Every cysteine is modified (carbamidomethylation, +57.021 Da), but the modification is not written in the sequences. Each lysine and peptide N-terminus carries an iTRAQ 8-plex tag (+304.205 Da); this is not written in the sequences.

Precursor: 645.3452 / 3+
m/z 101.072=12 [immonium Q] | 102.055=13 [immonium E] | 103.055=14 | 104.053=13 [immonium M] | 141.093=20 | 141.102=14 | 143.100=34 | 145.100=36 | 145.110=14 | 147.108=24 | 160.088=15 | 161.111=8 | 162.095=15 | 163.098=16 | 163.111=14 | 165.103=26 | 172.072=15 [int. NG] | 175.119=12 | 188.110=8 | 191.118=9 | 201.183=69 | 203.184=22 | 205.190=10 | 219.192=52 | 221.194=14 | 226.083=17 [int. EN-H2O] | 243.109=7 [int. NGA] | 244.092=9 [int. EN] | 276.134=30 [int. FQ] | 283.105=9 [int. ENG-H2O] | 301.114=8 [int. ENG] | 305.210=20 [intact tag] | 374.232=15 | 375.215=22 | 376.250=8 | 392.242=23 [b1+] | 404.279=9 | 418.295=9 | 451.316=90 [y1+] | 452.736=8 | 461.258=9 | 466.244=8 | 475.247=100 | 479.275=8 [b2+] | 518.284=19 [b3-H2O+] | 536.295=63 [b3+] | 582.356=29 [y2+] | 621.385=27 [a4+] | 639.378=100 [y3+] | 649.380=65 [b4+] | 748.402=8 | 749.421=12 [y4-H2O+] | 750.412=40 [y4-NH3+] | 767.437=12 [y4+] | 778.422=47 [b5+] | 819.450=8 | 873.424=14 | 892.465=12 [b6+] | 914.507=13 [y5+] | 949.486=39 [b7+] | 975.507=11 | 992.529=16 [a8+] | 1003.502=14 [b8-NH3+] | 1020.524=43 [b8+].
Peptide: SSGIENGAFQGMK - confident
Modifications: only the fixed ones | Elemental formula: C69[13C]14H136N22[15N]2O26S | Theoretical neutral mass: 1933.0189 Da | Share of listed intensity explained: 55% | Cleavages seen: 12 of 12 | Protein match: Decorin (DCN, P07585) | Protein positions: 188-200 | Species: Homo sapiens | Residues the ladder does not order: none

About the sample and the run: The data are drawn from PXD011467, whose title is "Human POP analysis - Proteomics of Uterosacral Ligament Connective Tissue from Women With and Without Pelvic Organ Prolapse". The sample comes from Homo sapiens. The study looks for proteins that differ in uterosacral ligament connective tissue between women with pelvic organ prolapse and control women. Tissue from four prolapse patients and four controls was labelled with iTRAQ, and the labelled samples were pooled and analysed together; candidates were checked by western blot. Sample conditions: material: uterosacral ligament connective tissue. Cleaved with trypsin. MS/MS acquired on Q Exactive.